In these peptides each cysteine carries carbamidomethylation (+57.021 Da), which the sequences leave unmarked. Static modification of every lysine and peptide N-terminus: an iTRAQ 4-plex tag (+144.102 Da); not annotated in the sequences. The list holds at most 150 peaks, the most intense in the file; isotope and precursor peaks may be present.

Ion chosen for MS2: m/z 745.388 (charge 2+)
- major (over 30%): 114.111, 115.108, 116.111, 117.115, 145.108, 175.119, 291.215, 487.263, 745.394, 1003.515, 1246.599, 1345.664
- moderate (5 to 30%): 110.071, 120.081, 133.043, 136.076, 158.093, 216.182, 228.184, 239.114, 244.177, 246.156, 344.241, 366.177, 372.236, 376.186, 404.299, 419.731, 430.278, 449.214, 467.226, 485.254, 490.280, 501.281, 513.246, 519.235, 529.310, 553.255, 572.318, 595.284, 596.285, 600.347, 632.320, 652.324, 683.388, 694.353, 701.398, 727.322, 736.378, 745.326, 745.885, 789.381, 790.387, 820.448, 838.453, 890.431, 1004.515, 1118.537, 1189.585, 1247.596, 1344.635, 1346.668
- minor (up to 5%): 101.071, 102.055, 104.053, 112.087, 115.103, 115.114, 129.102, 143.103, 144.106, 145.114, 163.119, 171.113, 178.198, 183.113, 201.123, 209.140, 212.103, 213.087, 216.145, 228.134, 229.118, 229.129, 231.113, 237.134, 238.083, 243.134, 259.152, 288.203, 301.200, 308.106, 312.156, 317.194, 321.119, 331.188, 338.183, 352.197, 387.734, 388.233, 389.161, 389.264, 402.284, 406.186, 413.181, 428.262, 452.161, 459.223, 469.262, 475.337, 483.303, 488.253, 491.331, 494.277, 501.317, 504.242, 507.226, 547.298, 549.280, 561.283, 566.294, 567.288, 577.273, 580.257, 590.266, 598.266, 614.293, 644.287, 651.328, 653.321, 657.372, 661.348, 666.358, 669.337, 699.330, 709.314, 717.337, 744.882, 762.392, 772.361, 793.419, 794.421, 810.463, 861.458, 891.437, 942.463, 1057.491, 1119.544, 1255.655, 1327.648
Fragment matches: 175.119 (y1+ +R); 246.156 (y2+ +A); 406.186 (y3+ +C); 553.255 (y4+ +F); 652.324 (y5+ +V); 789.381 (y6+ +H); 890.431 (y7+ +T); 1003.515 (y8+ +L); 1118.537 (y9+ +D); 1189.585 (y10+ +A); 1246.599 (y11+ +G); 244.177 (b1+ +V); 301.200 (b2+ +G); 372.236 (b3+ +A); 487.263 (b4+ +D); 600.347 (b5+ +L); 701.398 (b6+ +T); 838.453 (b7+ +H); 419.731 (b7++); 469.262 (b8++ +V); 158.093 (y1-NH3+); 229.129 (y2-NH3+); 389.161 (y3-NH3+); 772.361 (y6-NH3+); 683.388 (b6-H2O+); 820.448 (b7-H2O+); 216.182 (a1+); 344.241 (a3+); 810.463 (a7+); 736.378 (precursor-H2O++); 201.123 (internal DL-CO); 209.140 (internal HV-CO); 229.118 (internal DL); 237.134 (internal HV); 239.114 (internal TH); 308.106 (internal FC); 338.183 (internal THV); 352.197 (internal LTH); 467.226 (internal DLTH); 485.254 (internal THVF); 110.071 (Imm-H); 112.087 (Imm-R-NH3); 120.081 (Imm-F); 133.043 (Imm-C(cam)); 145.108 (intact tag); 114.111 (reporter ion); 115.103 (reporter ion); 115.108 (reporter ion); 115.114 (reporter ion); 116.111 (reporter ion); 117.115 (reporter ion); 790.387 (y6+ iso1); 891.437 (y7+ iso1); 1004.515 (y8+ iso1); 1119.544 (y9+ iso1); 1247.596 (y11+ iso1)
Putative peptide: VGADLTHVFCAR [firm]
Modifications: only the fixed ones | Calculated monoisotopic mass: 1488.7629 Da | Protein match: ATP-dependent (S)-NAD(P)H-hydrate dehydratase (Naxd, Q9CZ42) | Position in protein: 95-106 | Organism: Mus musculus | Neutral mass: 1488.761 Da

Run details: The sample is from Mus musculus. Experimental condition: material: sperm; itraq mix: Cmtm4 knockout and wild type. Enzymatic digestion was performed using trypsin. Mass spectrometer: Q Exactive.